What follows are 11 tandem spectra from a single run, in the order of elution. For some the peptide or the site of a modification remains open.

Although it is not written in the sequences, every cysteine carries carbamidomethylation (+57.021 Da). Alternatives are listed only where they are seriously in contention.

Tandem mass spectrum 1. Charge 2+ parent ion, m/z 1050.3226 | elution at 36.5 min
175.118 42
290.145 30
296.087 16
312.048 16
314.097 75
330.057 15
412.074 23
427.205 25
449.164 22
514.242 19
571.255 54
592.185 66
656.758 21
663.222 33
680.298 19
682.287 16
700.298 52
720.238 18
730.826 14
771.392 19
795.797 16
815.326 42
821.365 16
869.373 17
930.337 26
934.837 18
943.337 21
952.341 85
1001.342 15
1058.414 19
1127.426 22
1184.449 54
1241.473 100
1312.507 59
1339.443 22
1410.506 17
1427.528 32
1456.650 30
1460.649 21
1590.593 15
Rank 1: S[+79.9663]EDYDAGGS[+79.9663]QDDEGSHDR
Match probability: 0.90
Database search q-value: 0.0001
Order taken from the database: S1-D3, Y4-D5, G7-S9
Fragment matches:
175.118 42 y1
290.145 30 y2
296.087 16 ?
312.048 16 ?
314.097 75 b3-H3PO4
330.057 15 ?
412.074 23 b3
427.205 25 y3
449.164 22 ?
514.242 19 y4
571.255 54 y5
592.185 66 b5-H3PO4
656.758 21 y13-H3PO4^2+
663.222 33 b6-H3PO4
680.298 19 ?
682.287 16 y6-H2O
700.298 52 y6
720.238 18 b7-H3PO4
730.826 14 ?
771.392 19 ?
795.797 16 y15-H3PO4^2+
815.326 42 y7
821.365 16 ?
869.373 17 ?
930.337 26 y8
934.837 18 ?
943.337 21 ?
952.341 85 ?
1001.342 15 precursor-H3PO4^2+
1058.414 19 y9
1127.426 22 y10-H3PO4
1184.449 54 y11-H3PO4
1241.473 100 y12-H3PO4
1312.507 59 y13-H3PO4
1339.443 22 y12
1410.506 17 y13
1427.528 32 y14-H3PO4
1456.650 30 ?
1460.649 21 ?
1590.593 15 y15-H3PO4

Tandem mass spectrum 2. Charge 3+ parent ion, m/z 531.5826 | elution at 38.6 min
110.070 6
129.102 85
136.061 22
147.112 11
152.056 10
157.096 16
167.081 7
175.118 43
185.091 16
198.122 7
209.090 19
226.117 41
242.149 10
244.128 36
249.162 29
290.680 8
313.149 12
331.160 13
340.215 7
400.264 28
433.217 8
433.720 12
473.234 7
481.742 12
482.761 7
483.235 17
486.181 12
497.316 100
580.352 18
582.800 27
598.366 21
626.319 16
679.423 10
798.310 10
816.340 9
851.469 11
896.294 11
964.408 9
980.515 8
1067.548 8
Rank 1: DKSPSEGDVT[+79.9663]PPKR
Match probability: 0.99
Order taken from the database: D1-K2, P4-T10, P12-K13
Fragment matches:
110.070 6 ?
129.102 85 ?
136.061 22 ?
147.112 11 ?
152.056 10 ?
157.096 16 internal SP-CO
167.081 7 internal SP-H2O
175.118 43 y1
185.091 16 internal SP
198.122 7 ?
209.090 19 ?
226.117 41 b2-H2O
242.149 10 ?
244.128 36 b2
249.162 29 y4^2+
290.680 8 y5-H3PO4^2+
313.149 12 b3-H2O
331.160 13 b3
340.215 7 y6-H3PO4^2+
400.264 28 y3
433.217 8 ?
433.720 12 ?
473.234 7 ?
481.742 12 ?
482.761 7 ?
483.235 17 ?
486.181 12 internal PSEGD
497.316 100 y4
580.352 18 y5-H3PO4
582.800 27 y11-H3PO4^2+
598.366 21 ?
626.319 16 y12-H3PO4^2+
679.423 10 y6-H3PO4
798.310 10 ?
816.340 9 ?
851.469 11 y8-H3PO4
896.294 11 ?
964.408 9 ?
980.515 8 y9-H3PO4
1067.548 8 y10-H3PO4

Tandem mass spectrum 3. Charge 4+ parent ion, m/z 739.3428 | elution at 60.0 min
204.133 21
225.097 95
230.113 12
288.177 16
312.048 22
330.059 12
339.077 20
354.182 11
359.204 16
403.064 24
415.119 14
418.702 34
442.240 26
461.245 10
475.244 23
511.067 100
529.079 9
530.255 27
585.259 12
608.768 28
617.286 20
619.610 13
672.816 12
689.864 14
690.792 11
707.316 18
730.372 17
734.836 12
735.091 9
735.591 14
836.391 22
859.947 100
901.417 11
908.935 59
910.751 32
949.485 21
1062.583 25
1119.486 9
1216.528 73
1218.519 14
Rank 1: HSPGVSKEDSEEQTVKPGPEEGTSEEGK
Match probability: 0.90
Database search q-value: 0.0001
Order taken from the database: H1-S2, P3-E11, E12-V15, G18-E21, G22-E26, G27-K28
Fragment matches:
204.133 21 y2
225.097 95 b2
230.113 12 ?
288.177 16 ?
312.048 22 ?
330.059 12 ?
339.077 20 ?
354.182 11 ?
359.204 16 ?
403.064 24 ?
415.119 14 ?
418.702 34 ?
442.240 26 ?
461.245 10 ?
475.244 23 ?
511.067 100 ?
529.079 9 ?
530.255 27 ?
585.259 12 ?
608.768 28 y12^2+
617.286 20 ?
619.610 13 ?
672.816 12 y13^2+
689.864 14 ?
690.792 11 ?
707.316 18 y7
730.372 17 ?
734.836 12 precursor-H2O^4+
735.091 9 precursor-NH3^4+
735.591 14 ?
836.391 22 ?
859.947 100 ?
901.417 11 y17^2+
908.935 59 ?
910.751 32 y26^3+
949.485 21 ?
1062.583 25 ?
1119.486 9 y11
1216.528 73 y12
1218.519 14 ?

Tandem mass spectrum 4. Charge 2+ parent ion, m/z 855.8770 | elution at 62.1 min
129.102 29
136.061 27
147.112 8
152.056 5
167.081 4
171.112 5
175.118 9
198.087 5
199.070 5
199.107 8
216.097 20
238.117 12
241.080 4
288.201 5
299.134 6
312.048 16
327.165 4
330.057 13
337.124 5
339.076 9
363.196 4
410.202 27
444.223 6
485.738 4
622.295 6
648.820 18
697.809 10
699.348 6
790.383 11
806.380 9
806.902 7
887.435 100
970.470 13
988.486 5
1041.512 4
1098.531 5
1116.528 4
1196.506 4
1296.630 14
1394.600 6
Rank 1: NTTPTGAT[+79.9663]PPAGMASTR
Match probability: 0.95
Order taken from the database: N1-T2, P4-T5, G6-T8, P10-A11, G12-A14, S15-T16
Fragment matches:
129.102 29 ?
136.061 27 ?
147.112 8 ?
152.056 5 ?
167.081 4 ?
171.112 5 internal TP-CO
175.118 9 y1
198.087 5 b2-H2O
199.070 5 b2-NH3
199.107 8 internal TP
216.097 20 b2
238.117 12 ?
241.080 4 ?
288.201 5 ?
299.134 6 b3-H2O
312.048 16 ?
327.165 4 internal PTGA
330.057 13 ?
337.124 5 ?
339.076 9 ?
363.196 4 y3
410.202 27 ?
444.223 6 y9^2+
485.738 4 y10-H3PO4^2+
622.295 6 y6
648.820 18 y14-H3PO4^2+
697.809 10 y14^2+
699.348 6 y15-H3PO4^2+
790.383 11 y8
806.380 9 ?
806.902 7 ?
887.435 100 y9
970.470 13 y10-H3PO4
988.486 5 ?
1041.512 4 y11-H3PO4
1098.531 5 y12-H3PO4
1116.528 4 ?
1196.506 4 y12
1296.630 14 y14-H3PO4
1394.600 6 y14

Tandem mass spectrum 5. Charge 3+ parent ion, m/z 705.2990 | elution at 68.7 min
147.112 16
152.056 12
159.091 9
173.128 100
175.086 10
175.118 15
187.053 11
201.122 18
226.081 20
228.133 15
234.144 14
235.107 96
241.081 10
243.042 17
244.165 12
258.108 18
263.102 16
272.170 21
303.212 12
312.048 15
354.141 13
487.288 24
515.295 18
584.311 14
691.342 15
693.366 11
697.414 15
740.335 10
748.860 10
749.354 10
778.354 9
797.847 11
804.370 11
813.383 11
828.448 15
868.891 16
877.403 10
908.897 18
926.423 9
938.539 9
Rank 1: DFQEDSWGETKHS[+79.9663]PGVSK
Match probability: 0.80
Alternatives: DFQEDS[+79.9663]WGETKHSPGVSK, 0.05
Fragment matches, taking the likeliest candidate:
147.112 16 y1
152.056 12 ?
159.091 9 immonium W
173.128 100 ?
175.086 10 ?
175.118 15 ?
187.053 11 ?
201.122 18 ?
226.081 20 ?
228.133 15 ?
234.144 14 y2
235.107 96 a2
241.081 10 ?
243.042 17 ?
244.165 12 ?
258.108 18 ?
263.102 16 b2
272.170 21 ?
303.212 12 ?
312.048 15 ?
354.141 13 ?
487.288 24 y5
515.295 18 ?
584.311 14 ?
691.342 15 y13-H3PO4^2+
693.366 11 y7-H3PO4
697.414 15 ?
740.335 10 y13^2+
748.860 10 y14-H3PO4^2+
749.354 10 ?
778.354 9 ?
797.847 11 y14^2+
804.370 11 ?
813.383 11 y15-H3PO4^2+
828.448 15 ?
868.891 16 ?
877.403 10 y16-H3PO4^2+
908.897 18 ?
926.423 9 ?
938.539 9 ?

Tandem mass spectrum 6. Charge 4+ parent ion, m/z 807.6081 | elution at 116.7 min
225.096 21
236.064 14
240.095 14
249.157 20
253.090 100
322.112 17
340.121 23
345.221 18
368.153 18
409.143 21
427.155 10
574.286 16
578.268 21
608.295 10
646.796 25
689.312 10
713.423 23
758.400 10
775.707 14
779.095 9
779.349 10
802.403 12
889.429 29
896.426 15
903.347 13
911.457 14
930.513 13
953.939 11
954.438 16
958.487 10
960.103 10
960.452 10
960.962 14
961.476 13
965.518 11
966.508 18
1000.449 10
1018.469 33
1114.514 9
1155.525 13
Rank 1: DHSSPFYS[+79.9663]PSHNGLLTDHHESLDNDVAR
Match probability: 0.75
Alternatives: DHSSPFYSPS[+79.9663]HNGLLTDHHESLDNDVAR, 0.05; DHSS[+79.9663]PFYSPSHNGLLTDHHESLDNDVAR, 0.05
Fragment matches, taking the likeliest candidate:
225.096 21 a2
236.064 14 ?
240.095 14 ?
249.157 20 ?
253.090 100 b2
322.112 17 b3-H2O
340.121 23 b3
345.221 18 y3
368.153 18 ?
409.143 21 b4-H2O
427.155 10 b4
574.286 16 y5
578.268 21 y10^2+
608.295 10 ?
646.796 25 y11^2+
689.312 10 y6
713.423 23 ?
758.400 10 ?
775.707 14 ?
779.095 9 ?
779.349 10 ?
802.403 12 y7
889.429 29 y8
896.426 15 y16^2+
903.347 13 b8-H3PO4
911.457 14 ?
930.513 13 ?
953.939 11 ?
954.438 16 ?
958.487 10 ?
960.103 10 ?
960.452 10 ?
960.962 14 ?
961.476 13 ?
965.518 11 ?
966.508 18 ?
1000.449 10 y9-H2O
1018.469 33 y9
1114.514 9 ?
1155.525 13 y10

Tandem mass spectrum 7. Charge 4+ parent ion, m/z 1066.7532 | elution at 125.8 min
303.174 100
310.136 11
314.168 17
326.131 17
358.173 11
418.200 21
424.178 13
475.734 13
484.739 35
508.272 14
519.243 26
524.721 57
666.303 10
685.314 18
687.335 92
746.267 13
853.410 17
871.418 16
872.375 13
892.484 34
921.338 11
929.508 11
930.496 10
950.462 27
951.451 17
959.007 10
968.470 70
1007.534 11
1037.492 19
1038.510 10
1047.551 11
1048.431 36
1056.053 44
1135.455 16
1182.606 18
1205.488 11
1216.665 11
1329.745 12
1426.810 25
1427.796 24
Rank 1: LEAPPPPNLGSGLGTKPLPPYPTEPSS[+79.9663]PEQSPPS[+79.9663]PATDQR
Match probability: 0.35
Alternatives: LEAPPPPNLGS[+79.9663]GLGTKPLPPYPTEPSSPEQSPPS[+79.9663]PATDQR, 0.10; LEAPPPPNLGSGLGTKPLPPYPTEPS[+79.9663]SPEQSPPS[+79.9663]PATDQR, 0.10; LEAPPPPNLGSGLGTKPLPPYPTEPSS[+79.9663]PEQS[+79.9663]PPSPATDQR, 0.10
Fragment matches, taking the likeliest candidate:
303.174 100 y2
310.136 11 ?
314.168 17 b3
326.131 17 ?
358.173 11 internal PPY
418.200 21 y3
424.178 13 ?
475.734 13 y9-H3PO4^2+
484.739 35 ?
508.272 14 b5
519.243 26 y4
524.721 57 y9^2+
666.303 10 ?
685.314 18 internal PPYPTE
687.335 92 y6
746.267 13 ?
853.410 17 y8-H3PO4
871.418 16 ?
872.375 13 ?
892.484 34 ?
921.338 11 ?
929.508 11 ?
930.496 10 ?
950.462 27 y9-H3PO4
951.451 17 ?
959.007 10 ?
968.470 70 ?
1007.534 11 ?
1037.492 19 y10-H3PO4
1038.510 10 ?
1047.551 11 ?
1048.431 36 y9
1056.053 44 ?
1135.455 16 y10
1182.606 18 ?
1205.488 11 ?
1216.665 11 ?
1329.745 12 ?
1426.810 25 ?
1427.796 24 ?

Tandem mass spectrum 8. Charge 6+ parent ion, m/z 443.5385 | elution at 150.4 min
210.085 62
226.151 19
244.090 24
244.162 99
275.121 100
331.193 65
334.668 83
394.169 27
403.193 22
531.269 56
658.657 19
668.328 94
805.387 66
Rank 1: SSSASS[+79.9663]PPKKEHHHHHHHAESPK
Match probability: 0.30
Alternatives: SS[+79.9663]SASSPPKKEHHHHHHHAESPK, 0.10; SSS[+79.9663]ASSPPKKEHHHHHHHAESPK, 0.05; S[+79.9663]SSASSPPKKEHHHHHHHAESPK, 0.05
Fragment matches, taking the likeliest candidate:
210.085 62 ?
226.151 19 y2-H2O
244.090 24 b3-H2O
244.162 99 y2
275.121 100 internal HH
331.193 65 y3
334.668 83 y6^2+
394.169 27 ?
403.193 22 y7^2+
531.269 56 y5
658.657 19 ?
668.328 94 y6
805.387 66 y7

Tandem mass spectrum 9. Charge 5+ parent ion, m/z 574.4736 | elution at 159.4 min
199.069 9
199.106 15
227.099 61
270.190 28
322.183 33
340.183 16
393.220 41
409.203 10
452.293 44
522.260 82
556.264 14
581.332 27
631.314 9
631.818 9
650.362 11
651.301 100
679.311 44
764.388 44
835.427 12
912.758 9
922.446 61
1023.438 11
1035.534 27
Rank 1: RLS[+79.9663]LESEGANEGAAAAPELSALEEAFR
Match probability: 0.98
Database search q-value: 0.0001
Order taken from the database: R1-L2, S3-E5, S6-A9, N10-A16, P17-E18, F26-R27
Fragment matches:
199.069 9 ?
199.106 15 internal PE-CO
227.099 61 internal PE
270.190 28 b2
322.183 33 y2
340.183 16 internal PEL
393.220 41 y3
409.203 10 ?
452.293 44 b4-H3PO4
522.260 82 y4
556.264 14 ?
581.332 27 b5-H3PO4
631.314 9 y11^2+
631.818 9 y11^2+ isotope
650.362 11 ?
651.301 100 y5
679.311 44 b5
764.388 44 y6
835.427 12 y7
912.758 9 ?
922.446 61 y8
1023.438 11 b9
1035.534 27 y9

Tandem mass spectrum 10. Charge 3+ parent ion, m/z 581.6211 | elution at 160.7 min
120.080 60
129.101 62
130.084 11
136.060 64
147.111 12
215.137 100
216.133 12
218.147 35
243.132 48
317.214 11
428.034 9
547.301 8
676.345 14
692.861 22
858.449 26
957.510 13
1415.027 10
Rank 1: LEETSKVS[+79.9663]IEETVAK
Match probability: 0.98
Order taken from the database: L1-E2, E3-I9, E11-T12
Fragment matches:
120.080 60 ?
129.101 62 y1-H2O
130.084 11 y1-NH3
136.060 64 ?
147.111 12 y1
215.137 100 a2
216.133 12 internal SK
218.147 35 y2
243.132 48 b2
317.214 11 y3
428.034 9 ?
547.301 8 y5
676.345 14 y6
692.861 22 ?
858.449 26 y8-H3PO4
957.510 13 y9-H3PO4
1415.027 10 ?

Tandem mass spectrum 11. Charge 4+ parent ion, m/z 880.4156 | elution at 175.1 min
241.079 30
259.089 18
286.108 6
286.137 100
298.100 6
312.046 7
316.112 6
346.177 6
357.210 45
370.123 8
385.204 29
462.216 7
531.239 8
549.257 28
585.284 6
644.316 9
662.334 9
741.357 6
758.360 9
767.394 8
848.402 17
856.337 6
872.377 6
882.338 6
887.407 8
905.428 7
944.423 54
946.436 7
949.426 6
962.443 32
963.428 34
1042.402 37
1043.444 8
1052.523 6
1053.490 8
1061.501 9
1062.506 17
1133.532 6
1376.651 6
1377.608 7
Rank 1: VADVPVSEATTVLGDVHS[+79.9663]PAVEGFVGENISGEEK
Match probability: 0.25
Alternatives: VADVPVSEATTVLGDVHSPAVEGFVGENIS[+79.9663]GEEK, 0.15; VADVPVS[+79.9663]EATTVLGDVHSPAVEGFVGENISGEEK, 0.10; VADVPVSEAT[+79.9663]TVLGDVHSPAVEGFVGENISGEEK, 0.05
Fragment matches, taking the likeliest candidate:
241.079 30 internal EE-H2O
259.089 18 internal EE
286.108 6 ?
286.137 100 b3
298.100 6 internal GEE-H2O
312.046 7 ?
316.112 6 internal GEE
346.177 6 ?
357.210 45 a4
370.123 8 ?
385.204 29 b4
462.216 7 y4
531.239 8 y5-H2O
549.257 28 y5
585.284 6 internal PVSEAT
644.316 9 y6-H2O
662.334 9 y6
741.357 6 ?
758.360 9 y7-H2O
767.394 8 ?
848.402 17 ?
856.337 6 ?
872.377 6 ?
882.338 6 ?
887.407 8 y8-H2O
905.428 7 y8
944.423 54 y9-H2O
946.436 7 ?
949.426 6 ?
962.443 32 y9
963.428 34 ?
1042.402 37 ?
1043.444 8 ?
1052.523 6 b11-H2O
1053.490 8 ?
1061.501 9 y10
1062.506 17 ?
1133.532 6 ?
1376.651 6 y13-H2O
1377.608 7 y13-NH3

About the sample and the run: The study covers Macaca mulatta and Rattus norvegicus. Digestion of the proteins employed trypsin. Recorded on Q Exactive.